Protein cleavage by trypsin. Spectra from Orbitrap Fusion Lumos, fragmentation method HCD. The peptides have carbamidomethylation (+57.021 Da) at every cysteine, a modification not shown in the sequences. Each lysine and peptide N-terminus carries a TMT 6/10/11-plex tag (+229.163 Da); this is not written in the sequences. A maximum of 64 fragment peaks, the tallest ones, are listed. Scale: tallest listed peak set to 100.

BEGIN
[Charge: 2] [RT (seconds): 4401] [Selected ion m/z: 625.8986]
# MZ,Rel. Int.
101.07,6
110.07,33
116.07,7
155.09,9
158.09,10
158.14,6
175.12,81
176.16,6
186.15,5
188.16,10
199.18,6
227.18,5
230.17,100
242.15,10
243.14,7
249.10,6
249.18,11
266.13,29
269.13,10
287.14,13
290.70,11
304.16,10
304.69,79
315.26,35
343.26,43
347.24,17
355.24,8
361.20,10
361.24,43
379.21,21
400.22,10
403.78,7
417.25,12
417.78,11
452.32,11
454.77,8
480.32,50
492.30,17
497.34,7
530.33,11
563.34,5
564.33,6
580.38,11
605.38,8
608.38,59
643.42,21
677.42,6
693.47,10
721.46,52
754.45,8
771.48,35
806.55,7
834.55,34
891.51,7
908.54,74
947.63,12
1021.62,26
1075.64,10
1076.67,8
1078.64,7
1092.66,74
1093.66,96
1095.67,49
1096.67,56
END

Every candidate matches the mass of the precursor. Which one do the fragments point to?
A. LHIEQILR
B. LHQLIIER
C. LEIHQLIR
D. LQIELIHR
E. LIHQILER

Option B: LHQLIIER. Matches among the b and y ions: 7 for A, 17 for B, 5 for C, 5 for D and 13 for E.

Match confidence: firm
Explained peaks: imm. Q (101.07) | imm. H (110.07) | y1-NH3+ (158.09) | y1+ (175.12) | int(LI-CO) (199.18) | int(LI) (227.18) | intact tag (230.17) | int(QL) (242.15) | int(IE) (243.14) | int(HQ) (266.13) | y2-NH3+ (287.14) | y2+ (304.16) | a1+ (315.26) | b1+ (343.26) | int(QLI) (355.24) | b4++ (361.24) | int(HQL) (379.21) | y3-NH3+ (400.22) | y3+ (417.25) | b5++ (417.78) | a2+ (452.32) | y7++ (454.77) | b2+ (480.32) | int(HQLI) (492.30) | y4+ (530.33) | a3+ (580.38) | b3+ (608.38) | y5+ (643.42) | a4+ (693.47) | b4+ (721.46) | y6-NH3+ (754.45) | y6+ (771.48) | a5+ (806.55) | b5+ (834.55) | y7-NH3+ (891.51) | y7+ (908.54) | b6+ (947.63) | b7+ (1076.67)